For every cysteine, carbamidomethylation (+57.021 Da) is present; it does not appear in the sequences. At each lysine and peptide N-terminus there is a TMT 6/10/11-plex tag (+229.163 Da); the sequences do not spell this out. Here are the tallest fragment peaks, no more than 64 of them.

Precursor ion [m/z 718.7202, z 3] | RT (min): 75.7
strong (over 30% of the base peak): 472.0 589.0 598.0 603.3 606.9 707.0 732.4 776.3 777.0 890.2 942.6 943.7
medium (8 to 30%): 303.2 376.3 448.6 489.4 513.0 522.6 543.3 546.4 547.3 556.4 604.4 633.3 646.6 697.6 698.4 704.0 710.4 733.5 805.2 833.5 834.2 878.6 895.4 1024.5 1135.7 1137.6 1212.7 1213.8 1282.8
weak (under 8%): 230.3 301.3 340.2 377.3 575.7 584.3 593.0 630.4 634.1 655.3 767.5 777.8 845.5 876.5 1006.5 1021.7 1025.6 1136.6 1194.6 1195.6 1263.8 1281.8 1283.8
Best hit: GHEINDESTPIEGGLK
Confidence: firm, 99%
Modified residues: only the fixed ones
Formula: C87[13C]8H154N22[15N]2O32
Precursor error: +0.8 ppm
Share of listed intensity explained: 63%
Cleavages seen: 10 of 15
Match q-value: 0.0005
Termini: one end was not made by the enzyme
Order taken from the database: G1-D6
What each peak is:
376.3 → y1
377.3 → y1 isotope
472.0 → y7^2
489.4 → y2
513.0 → b7^2
522.6 → y8^2
546.4 → y3
556.4 → b8^2
598.0 → b9-18^2
603.3 → y4
604.4 → y4 isotope
606.9 → b9^2
630.4 → y10^2
655.3 → b10^2
732.4 → y5
733.5 → y5 isotope
767.5 → b12-18^2
776.3 → b12^2
805.2 → b13^2
833.5 → b14^2
845.5 → y6
890.2 → b15^2
895.4 → b6
942.6 → y7
943.7 → y7 isotope
1006.5 → b7-18
1024.5 → b7
1194.6 → b9-18
1195.6 → b9-17
1212.7 → b9
1213.8 → b9 isotope

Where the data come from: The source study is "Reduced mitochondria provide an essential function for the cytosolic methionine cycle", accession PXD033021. Source organism: Paratrimastix pyriformis. Sample details: material: cells; tmt channels: differential centrifugation subcellular fractions (LOPIT). The sample was digested using trypsin. MS/MS on Orbitrap Fusion, fragmentation by CID. Expect fragment mass errors of up to 0.5 m/z.